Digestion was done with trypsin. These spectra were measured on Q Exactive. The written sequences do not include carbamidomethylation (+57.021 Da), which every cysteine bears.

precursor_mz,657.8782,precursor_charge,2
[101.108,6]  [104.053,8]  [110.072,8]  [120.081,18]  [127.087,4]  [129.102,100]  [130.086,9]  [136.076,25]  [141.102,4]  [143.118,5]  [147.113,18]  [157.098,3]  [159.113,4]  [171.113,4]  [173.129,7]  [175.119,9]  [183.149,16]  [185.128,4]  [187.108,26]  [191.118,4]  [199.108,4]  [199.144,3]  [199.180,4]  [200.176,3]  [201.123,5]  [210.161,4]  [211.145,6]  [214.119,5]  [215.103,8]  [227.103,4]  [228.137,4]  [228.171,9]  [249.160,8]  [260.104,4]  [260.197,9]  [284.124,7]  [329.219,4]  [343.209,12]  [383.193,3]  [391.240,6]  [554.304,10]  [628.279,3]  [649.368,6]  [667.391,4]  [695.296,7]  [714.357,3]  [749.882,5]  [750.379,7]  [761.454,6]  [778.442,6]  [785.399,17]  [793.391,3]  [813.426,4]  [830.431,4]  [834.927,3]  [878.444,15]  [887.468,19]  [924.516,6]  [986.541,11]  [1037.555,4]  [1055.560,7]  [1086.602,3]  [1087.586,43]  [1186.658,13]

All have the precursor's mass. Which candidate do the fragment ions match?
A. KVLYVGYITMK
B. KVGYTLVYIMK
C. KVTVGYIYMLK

Candidate C. Matched b and y ions per candidate: 4 for A, 8 for B and 14 for C.

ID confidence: near certain
Explained peaks: y1 = 147.113, y2 = 260.197, y3 = 391.240, y4 = 554.304, y5 = 667.391, y7 = 887.468, y8 = 986.541, y9 = 1087.586, y10 = 1186.658, b2 = 228.171, b3 = 329.219, b7 = 761.454, b8 = 924.516, b9 = 1055.560, y1-H2O = 129.102, y1-NH3 = 130.086, y6-NH3 = 813.426, b2-H2O = 210.161, b2-NH3 = 211.145, b9-H2O = 1037.555, a1 = 101.108, a2 = 200.176, p-NH3^2 = 649.368, immonium M = 104.053, immonium Y = 136.076